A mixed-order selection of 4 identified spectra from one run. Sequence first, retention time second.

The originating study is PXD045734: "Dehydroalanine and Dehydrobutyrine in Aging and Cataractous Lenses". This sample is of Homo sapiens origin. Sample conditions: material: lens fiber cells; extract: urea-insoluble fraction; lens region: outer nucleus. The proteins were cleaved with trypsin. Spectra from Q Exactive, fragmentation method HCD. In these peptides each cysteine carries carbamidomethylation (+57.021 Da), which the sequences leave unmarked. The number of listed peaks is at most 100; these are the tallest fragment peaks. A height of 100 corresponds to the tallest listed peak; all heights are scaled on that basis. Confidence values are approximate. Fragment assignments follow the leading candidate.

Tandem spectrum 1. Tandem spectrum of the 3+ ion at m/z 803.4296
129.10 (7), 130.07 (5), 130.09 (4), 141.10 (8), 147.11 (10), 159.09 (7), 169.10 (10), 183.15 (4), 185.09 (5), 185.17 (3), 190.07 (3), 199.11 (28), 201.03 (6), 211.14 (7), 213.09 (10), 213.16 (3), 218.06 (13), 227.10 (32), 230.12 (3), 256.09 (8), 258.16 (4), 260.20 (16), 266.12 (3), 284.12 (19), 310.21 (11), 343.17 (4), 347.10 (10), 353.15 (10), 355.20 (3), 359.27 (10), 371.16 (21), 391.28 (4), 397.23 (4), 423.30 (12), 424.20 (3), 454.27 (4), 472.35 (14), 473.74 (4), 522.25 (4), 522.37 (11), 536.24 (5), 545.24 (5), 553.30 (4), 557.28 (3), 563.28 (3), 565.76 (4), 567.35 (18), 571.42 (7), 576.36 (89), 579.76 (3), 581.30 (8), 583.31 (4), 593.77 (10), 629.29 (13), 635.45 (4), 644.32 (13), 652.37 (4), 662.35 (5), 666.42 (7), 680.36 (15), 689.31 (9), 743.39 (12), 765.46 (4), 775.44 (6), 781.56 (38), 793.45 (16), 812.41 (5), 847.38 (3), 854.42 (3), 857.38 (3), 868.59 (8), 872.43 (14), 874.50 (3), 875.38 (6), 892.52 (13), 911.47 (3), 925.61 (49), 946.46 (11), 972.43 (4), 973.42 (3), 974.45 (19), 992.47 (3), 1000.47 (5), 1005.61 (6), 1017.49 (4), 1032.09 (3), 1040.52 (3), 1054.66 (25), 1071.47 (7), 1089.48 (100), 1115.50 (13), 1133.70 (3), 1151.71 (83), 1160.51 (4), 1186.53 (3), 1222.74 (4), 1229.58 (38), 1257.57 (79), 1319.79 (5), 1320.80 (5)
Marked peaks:
* 147.11 = y1 +K
* 260.20 = y2 +L
* 359.27 = y3 +V
* 472.35 = y4 +L
* 571.42 = y5 +V
* 781.56 = y7 +PL
* 391.28 = y7(2+)
* 868.59 = y8 +S
* 925.61 = y9 +G
* 1054.66 = y10 +E
* 1151.71 = y11 +P
* 576.36 = y11(2+)
* 1222.74 = y12 +A
* 1319.79 = y13 +P
* 218.06 = b2 +GC
* 347.10 = b3 +E
* 689.31 = b6 +VSR
* 974.45 = b8 +WV
* 1089.48 = b9 +D
* 545.24 = b9(2+)
* 1186.53 = b10 +P
* 593.77 = b10(2+)
* 1257.57 = b11 +A
* 629.29 = b11(2+)
* 129.10 = y1-H2O
* 130.09 = y1-NH3
* 1133.70 = y11-H2O
* 567.35 = y11-H2O(2+)
* 1071.47 = b9-H2O
* 536.24 = b9-H2O(2+)
* 190.07 = a2
* 946.46 = a8
* 1229.58 = a11
* 141.10 = int. PA-CO
* 169.10 = int. PA
* 183.15 = int. PL-CO
* 185.09 = int. SP
* 185.17 = int. LV-CO
* 199.11 = int. PE-CO
* 211.14 = int. PL
* 213.09 = int. DP
* 213.16 = int. LV
* 227.10 = int. PE
* 284.12 = int. DPA
* 310.21 = int. PLV
* 355.20 = int. GSPL
* 371.16 = int. PEGS
* 423.30 = int. PLVL
* 522.37 = int. PLVLV
* 557.28 = int. RWVD
* 581.30 = int. PEGSPL
* 635.45 = int. PLVLVL
* 159.09 = immonium W
* 1320.80 = y13 13C
Ranked matches:
1. GCEVSRWVDPAPEGSPLVLVLK (prob. 0.99)
Elution time: 49.2 minutes

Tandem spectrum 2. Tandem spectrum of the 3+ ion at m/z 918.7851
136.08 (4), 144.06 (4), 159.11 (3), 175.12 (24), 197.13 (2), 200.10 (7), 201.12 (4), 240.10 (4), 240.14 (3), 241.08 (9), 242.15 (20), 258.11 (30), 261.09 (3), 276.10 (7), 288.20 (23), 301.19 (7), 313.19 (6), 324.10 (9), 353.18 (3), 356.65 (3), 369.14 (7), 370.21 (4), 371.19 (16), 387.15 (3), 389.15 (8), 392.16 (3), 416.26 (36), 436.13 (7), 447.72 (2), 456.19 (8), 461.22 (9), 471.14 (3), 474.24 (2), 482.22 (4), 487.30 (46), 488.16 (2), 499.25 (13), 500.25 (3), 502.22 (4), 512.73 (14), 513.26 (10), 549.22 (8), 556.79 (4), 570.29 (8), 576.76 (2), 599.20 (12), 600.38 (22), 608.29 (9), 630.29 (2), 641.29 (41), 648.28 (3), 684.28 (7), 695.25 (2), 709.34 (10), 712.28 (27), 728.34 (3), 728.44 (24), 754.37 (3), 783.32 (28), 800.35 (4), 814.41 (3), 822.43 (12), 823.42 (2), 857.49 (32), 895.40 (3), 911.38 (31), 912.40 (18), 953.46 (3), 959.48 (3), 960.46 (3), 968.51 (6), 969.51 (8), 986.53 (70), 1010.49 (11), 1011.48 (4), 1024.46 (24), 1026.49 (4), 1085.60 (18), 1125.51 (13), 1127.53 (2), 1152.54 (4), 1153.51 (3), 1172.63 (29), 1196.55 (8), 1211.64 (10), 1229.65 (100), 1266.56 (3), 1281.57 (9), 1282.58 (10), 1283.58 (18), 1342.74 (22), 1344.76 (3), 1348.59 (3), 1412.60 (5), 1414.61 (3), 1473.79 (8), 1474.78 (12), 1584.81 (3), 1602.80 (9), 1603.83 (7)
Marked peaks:
* 175.12 = y1 +R
* 288.20 = y2 +L
* 416.26 = y3 +Q
* 487.30 = y4 +A
* 600.38 = y5 +L
* 728.44 = y6 +Q
* 857.49 = y7 +E
* 986.53 = y8 +E
* 1085.60 = y9 +V
* 1172.63 = y10 +S
* 1229.65 = y11 +G
* 1342.74 = y12 +I
* 1473.79 = y13 +M
* 324.10 = b2 +YC
* 471.14 = b3 +M[Oxidation]
* 599.20 = b4 +Q
* 712.28 = b5 +L
* 783.32 = b6 +A
* 911.38 = b7 +Q
* 1024.46 = b8 +I
* 1281.57 = b10 +QE
* 1412.60 = b11 +M
* 968.51 = y8-H2O
* 969.51 = y8-NH3
* 1211.64 = y11-H2O
* 1584.81 = y14-H2O
* 648.28 = b5-CH4SO
* 695.25 = b5-NH3
* 960.46 = b8-CH4SO
* 684.28 = a5
* 200.10 = int. AQ
* 240.10 = int. QE-H2O
* 242.15 = int. QL
* 258.11 = int. QE
* 261.09 = int. EM
* 276.10 = int. M[Oxidation]Q
* 313.19 = int. QLA
* 353.18 = int. IQE-H2O
* 369.14 = int. EEQ-H2O
* 370.21 = int. QIQ
* 371.19 = int. IQE
* 387.15 = int. EEQ
* 389.15 = int. QEM
* 436.13 = int. CM[Oxidation]Q
* 499.25 = int. QIQE
* 549.22 = int. CM[Oxidation]QL
* 136.08 = immonium Y
* 1282.58 = b10 13C
* 1474.78 = y13 13C
Ranked matches:
1. YCM[Oxidation]QLAQIQEMIGSVEEQLAQLR (prob. 0.99)
Elution time: 65.5 minutes

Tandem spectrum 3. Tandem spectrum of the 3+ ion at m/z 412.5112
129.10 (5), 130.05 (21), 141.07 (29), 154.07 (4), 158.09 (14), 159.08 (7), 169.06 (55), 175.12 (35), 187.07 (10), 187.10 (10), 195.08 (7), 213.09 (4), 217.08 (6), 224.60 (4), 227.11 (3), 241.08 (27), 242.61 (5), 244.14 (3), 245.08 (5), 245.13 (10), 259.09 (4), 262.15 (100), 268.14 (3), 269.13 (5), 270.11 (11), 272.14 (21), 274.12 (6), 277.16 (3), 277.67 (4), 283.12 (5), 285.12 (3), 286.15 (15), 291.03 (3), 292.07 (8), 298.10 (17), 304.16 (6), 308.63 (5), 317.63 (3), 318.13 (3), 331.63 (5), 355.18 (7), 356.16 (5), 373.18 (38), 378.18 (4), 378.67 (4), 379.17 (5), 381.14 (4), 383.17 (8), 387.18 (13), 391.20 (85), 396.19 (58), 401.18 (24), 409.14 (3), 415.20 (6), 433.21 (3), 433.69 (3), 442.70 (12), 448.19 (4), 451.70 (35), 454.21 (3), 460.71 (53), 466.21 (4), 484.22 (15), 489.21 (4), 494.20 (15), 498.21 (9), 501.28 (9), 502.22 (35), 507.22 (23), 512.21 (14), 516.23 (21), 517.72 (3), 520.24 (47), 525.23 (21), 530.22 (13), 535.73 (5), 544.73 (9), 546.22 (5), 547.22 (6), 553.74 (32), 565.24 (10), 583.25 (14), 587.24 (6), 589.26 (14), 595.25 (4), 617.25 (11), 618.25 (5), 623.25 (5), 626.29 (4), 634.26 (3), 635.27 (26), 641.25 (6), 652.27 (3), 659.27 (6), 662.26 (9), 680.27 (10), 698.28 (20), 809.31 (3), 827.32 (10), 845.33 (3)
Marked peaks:
* 175.12 = y1 +R
* 262.15 = y2 +S
* 391.20 = y3 +E
* 520.24 = y4 +E
* 635.27 = y5 +D
* 318.13 = y5(2+)
* 396.19 = y6(2+) +R
* 460.71 = y7(2+) +E
* 525.23 = y8(2+) +E
* 553.74 = y9(2+) +G
* 187.07 = b2 +EG
* 845.33 = b7
* 158.09 = y1-NH3
* 244.14 = y2-H2O
* 245.13 = y2-NH3
* 373.18 = y3-H2O
* 187.10 = y3-H2O(2+)
* 502.22 = y4-H2O
* 617.25 = y5-H2O
* 387.18 = y6-H2O(2+)
* 451.70 = y7-H2O(2+)
* 516.23 = y8-H2O(2+)
* 544.73 = y9-H2O(2+)
* 169.06 = b2-H2O
* 298.10 = b3-H2O
* 583.25 = b5-H2O
* 698.28 = b6-H2O
* 827.32 = b7-H2O
* 159.08 = a2
* 217.08 = int. ES
* 241.08 = int. EE-H2O
* 245.08 = int. DE
* 259.09 = int. EE
* 268.14 = int. ER-H2O
* 272.14 = int. RD
* 286.15 = int. ER
* 383.17 = int. ERD-H2O
* 401.18 = int. ERD
* 415.20 = int. EER
* 530.22 = int. EERD
Ranked matches:
1. EGEERDEESR (prob. 0.99)
Elution time: 6.6 minutes

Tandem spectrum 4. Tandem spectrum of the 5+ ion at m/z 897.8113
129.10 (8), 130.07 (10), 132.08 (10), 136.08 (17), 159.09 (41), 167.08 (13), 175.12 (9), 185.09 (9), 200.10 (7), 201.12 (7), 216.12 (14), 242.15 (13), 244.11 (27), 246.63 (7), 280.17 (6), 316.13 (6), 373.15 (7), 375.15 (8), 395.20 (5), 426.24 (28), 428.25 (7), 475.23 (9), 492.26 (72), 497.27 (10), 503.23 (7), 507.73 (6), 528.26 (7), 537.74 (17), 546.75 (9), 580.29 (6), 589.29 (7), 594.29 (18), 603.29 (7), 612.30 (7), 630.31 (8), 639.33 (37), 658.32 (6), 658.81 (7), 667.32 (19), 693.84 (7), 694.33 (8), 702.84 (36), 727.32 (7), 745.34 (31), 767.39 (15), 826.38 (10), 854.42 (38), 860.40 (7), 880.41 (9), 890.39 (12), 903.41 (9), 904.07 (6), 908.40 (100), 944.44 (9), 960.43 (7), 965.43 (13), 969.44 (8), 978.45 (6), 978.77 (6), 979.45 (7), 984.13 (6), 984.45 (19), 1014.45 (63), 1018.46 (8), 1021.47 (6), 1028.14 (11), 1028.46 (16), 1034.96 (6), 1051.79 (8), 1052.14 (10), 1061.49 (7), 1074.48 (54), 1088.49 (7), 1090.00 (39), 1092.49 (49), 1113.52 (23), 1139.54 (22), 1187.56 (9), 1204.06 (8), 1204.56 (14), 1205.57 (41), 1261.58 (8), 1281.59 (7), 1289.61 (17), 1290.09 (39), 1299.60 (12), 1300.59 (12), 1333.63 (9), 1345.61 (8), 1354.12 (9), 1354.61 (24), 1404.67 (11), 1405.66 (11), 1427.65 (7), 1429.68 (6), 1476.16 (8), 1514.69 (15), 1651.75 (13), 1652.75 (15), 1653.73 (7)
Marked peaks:
* 175.12 = y1 +R
* 395.20 = y3 +GY
* 492.26 = y4 +P
* 246.63 = y4(2+)
* 639.33 = y5 +F
* 767.39 = y6 +Q
* 854.42 = y7 +S
* 1014.45 = y8 +C
* 507.73 = y8(2+)
* 1113.52 = y9 +V
* 1299.60 = y10 +W
* 1427.65 = y12 +GA
* 1514.69 = y13 +S
* 1651.75 = y14 +H
* 826.38 = y14(2+)
* 944.44 = y16(2+) +HV
* 1061.49 = y18(2+) +SF
* 1090.00 = y19(2+) +G
* 1139.54 = y20(2+) +V
* 1204.06 = y21(2+) +E
* 1289.61 = y23(2+) +GN
* 1354.12 = y24(2+) +E
* 984.13 = y26(3+) +GW
* 428.25 = b4
* 630.31 = b6 +SD
* 745.34 = b7 +D
* 908.40 = b8 +Y
* 503.23 = b9(2+) +P
* 1092.49 = b10 +S
* 546.75 = b10(2+)
* 1205.57 = b11 +L
* 603.29 = b11(2+)
* 1333.63 = b12 +Q
* 667.32 = b12(2+)
* 1404.67 = b13 +A
* 702.84 = b13(2+)
* 475.23 = y4-NH3
* 1281.59 = y10-H2O
* 1345.61 = y24-NH3(2+)
* 497.27 = b5-H2O
* 612.30 = b6-H2O
* 727.32 = b7-H2O
* 890.39 = b8-H2O
* 1074.48 = b10-H2O
* 537.74 = b10-H2O(2+)
* 1187.56 = b11-H2O
* 594.29 = b11-H2O(2+)
* 658.32 = b12-H2O(2+)
* 658.81 = b12-NH3(2+)
* 693.84 = b13-H2O(2+)
* 694.33 = b13-NH3(2+)
* 880.41 = a8
* 167.08 = int. PS-H2O
* 185.09 = int. PS
* 200.10 = int. QA
* 201.12 = int. LS
* 216.12 = int. GW-CO
* 242.15 = int. LQ
* 244.11 = int. GW
* 316.13 = int. WE
* 375.15 = int. MGW
* 426.24 = int. PSLQ
* 136.08 = immonium Y
* 159.09 = immonium W
* 1204.56 = y21(2+) 13C
* 1354.61 = y24(2+) 13C
* 1405.66 = b13 13C
* 1652.75 = y14 13C
Ranked matches:
1. KGELSDDYPSLQAMGWEGNEVGSFHVHSGAWVCSQFPGYR (prob. 0.99)
Elution time: 48.2 minutes